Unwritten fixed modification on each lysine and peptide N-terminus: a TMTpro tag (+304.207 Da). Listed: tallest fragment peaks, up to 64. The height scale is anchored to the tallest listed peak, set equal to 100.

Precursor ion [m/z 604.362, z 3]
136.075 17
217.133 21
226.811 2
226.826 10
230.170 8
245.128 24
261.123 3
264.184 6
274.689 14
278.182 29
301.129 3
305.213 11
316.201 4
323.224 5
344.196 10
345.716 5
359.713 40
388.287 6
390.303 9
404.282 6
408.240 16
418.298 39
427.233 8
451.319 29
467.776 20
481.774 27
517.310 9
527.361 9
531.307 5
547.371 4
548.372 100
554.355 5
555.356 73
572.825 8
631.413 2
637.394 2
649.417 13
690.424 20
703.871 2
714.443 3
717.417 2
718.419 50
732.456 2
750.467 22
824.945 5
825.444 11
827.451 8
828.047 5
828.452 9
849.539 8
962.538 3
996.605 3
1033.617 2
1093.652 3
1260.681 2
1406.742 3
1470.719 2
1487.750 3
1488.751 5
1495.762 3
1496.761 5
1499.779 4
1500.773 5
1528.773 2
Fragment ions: 136.075 is Imm-Y | 217.133 is int(PF-CO) | 245.128 is int(PF) | 261.123 is int(YP) | 274.689 is y2^2+ | 278.182 is b2^2+ | 301.129 is int(HY) | 305.213 is cleaved tag | 344.196 is int(PFV) | 359.713 is b3^2+ | 390.303 is a1 | 408.240 is b4^2+ | 418.298 is b1 | 451.319 is y1 | 481.774 is b5^2+ | 527.361 is a2 | 531.307 is b6^2+ | 548.372 is y2 | 555.356 is b2 | 572.825 is b7-H2O^2+ | 631.413 is y3-H2O | 649.417 is y3 | 690.424 is a3 | 718.419 is b3 | 732.456 is y4-H2O | 750.467 is y4 | 849.539 is y5 | 962.538 is b5 | 996.605 is y6 | 1093.652 is y7
Best match: IHYPFVTTPK (0.99)
PTMs: only the fixed ones; Chemical formula: C75[13C]14H137N15[15N]4O20; Backbone bonds with an ion: 9 of 9; Protein match: Fido domain-containing protein (Bd2033, Q6MLH7); Residues: 251-260; Observed mass: 1810.064 Da

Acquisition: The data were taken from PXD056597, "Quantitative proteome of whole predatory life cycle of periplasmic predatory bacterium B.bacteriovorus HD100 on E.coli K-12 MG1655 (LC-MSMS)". The biological source of the sample is Bdellovibrio bacteriovorus HD100. Experimental condition: strain: HD100 and K-12 MG1655; material: cell pellet; genotype: wild type; medium: Ca/HEPES buffer. Proteolytic enzyme: trypsin. Data acquired on Orbitrap Fusion Lumos.